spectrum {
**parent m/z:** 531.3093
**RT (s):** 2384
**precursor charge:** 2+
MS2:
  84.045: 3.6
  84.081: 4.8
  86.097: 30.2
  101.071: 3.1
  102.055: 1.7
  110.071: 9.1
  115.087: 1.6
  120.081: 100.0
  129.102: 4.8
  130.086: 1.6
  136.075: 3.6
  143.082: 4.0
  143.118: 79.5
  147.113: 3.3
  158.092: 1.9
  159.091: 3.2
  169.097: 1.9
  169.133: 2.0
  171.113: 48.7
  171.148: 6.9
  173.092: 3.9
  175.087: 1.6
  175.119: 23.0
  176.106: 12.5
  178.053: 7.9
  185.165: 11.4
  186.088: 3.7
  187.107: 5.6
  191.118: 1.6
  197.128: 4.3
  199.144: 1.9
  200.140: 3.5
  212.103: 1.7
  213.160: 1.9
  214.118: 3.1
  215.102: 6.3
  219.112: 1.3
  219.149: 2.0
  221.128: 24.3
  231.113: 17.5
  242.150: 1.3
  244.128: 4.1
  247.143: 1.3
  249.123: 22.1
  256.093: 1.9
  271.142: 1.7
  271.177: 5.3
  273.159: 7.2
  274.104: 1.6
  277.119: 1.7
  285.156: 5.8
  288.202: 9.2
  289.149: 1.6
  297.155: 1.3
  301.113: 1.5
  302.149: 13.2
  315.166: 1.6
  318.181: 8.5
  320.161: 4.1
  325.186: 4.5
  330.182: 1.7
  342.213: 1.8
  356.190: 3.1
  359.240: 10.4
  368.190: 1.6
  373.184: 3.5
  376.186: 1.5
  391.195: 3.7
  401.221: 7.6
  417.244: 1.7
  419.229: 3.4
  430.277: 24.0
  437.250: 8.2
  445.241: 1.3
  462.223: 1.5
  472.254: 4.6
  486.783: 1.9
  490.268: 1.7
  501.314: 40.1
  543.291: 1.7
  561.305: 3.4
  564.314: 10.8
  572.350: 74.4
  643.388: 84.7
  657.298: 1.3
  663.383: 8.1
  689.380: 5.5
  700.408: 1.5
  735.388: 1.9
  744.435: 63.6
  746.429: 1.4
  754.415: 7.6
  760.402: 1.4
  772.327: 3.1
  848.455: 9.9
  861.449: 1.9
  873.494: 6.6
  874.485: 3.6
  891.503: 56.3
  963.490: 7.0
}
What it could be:
#1 AVFTAAAAAIR (prob. 99%)
PTMs: none
Formula: C48H80N14O13
Monoisotopic mass: 1060.6029 Da
Cleavages seen: 9 of 10
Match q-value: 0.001
Precursor neutral mass: 1060.604 Da
Order not shown by the fragments: A1-V2
Identified fragments: [(175.119, "y_1"), (288.202, "y_2"), (359.240, "y_3"), (430.277, "y_4"), (501.314, "y_5"), (572.350, "y_6"), (643.388, "y_7"), (744.435, "y_8"), (891.503, "y_9"), (171.113, "b_2"), (318.181, "b_3"), (419.229, "b_4"), (490.268, "b_5"), (561.305, "b_6"), (158.092, "y_1-17"), (271.177, "y_2-17"), (342.213, "y_3-17"), (873.494, "y_9-18"), (874.485, "y_9-17"), (437.250, "y_9-18^2"), (486.783, "y_10-18^2"), (401.221, "b_4-18"), (472.254, "b_5-18"), (543.291, "b_6-18"), (143.118, "a_2"), (115.087, "internal AA-28"), (143.082, "internal AA"), (173.092, "internal TA"), (214.118, "internal AAA"), (219.149, "internal VF-28"), (221.128, "internal FT-28"), (231.113, "internal FT-18"), (244.128, "internal TAA"), (247.143, "internal VF"), (249.123, "internal FT"), (285.156, "internal AAAA"), (302.149, "internal FTA-18"), (315.166, "internal TAAA"), (320.161, "internal FTA"), (391.195, "internal FTAA"), (86.097, "imm. L/I"), (120.081, "imm. F")]

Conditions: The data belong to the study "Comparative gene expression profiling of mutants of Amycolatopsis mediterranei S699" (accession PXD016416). Source organism: Amycolatopsis mediterranei S699. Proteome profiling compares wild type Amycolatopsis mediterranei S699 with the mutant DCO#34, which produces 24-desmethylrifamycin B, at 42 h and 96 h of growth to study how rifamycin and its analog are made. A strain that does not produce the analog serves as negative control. Sample conditions: material: cells. The peptides come from proteins digested with trypsin. The experiment used Q Exactive as its mass spectrometer.